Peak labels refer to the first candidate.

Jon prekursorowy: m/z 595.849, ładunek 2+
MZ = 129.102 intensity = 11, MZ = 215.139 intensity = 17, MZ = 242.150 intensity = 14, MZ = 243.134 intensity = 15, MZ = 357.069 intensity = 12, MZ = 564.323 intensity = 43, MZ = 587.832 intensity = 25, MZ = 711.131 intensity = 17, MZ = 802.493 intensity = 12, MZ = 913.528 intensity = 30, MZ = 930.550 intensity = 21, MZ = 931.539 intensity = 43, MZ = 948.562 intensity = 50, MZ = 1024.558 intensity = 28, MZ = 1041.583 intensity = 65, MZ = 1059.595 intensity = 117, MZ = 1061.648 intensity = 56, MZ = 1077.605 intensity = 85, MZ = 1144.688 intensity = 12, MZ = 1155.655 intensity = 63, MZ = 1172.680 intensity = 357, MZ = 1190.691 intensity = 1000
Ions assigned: a2 (215.139) | y2-H2O (242.150) | b2 (243.134) | b6 (802.493) | b7-H2O (913.528) | y7-H2O (930.550) | b7 (931.539) | y7 (948.562) | b8-H2O (1041.583) | b8 (1059.595) | y8 (1061.648) | p (1190.691)
What it could be:
#1 ELKRKFEQL | fair
#2 LEKFRKEQI | speculative
More than one peptide fits the precursor and some of the fragments.
Observed mass: 1189.683 Da

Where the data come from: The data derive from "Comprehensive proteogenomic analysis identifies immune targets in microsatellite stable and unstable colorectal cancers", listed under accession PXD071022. The sample under study is from Homo sapiens. Sample details: material: primary tumor tissue (colon); clinical group: colorectal adenocarcinoma; extract: HLA class I peptides (W6/32 immunoprecipitation). Measurement was carried out with no protease digestion. MS instrument: Orbitrap Ascend.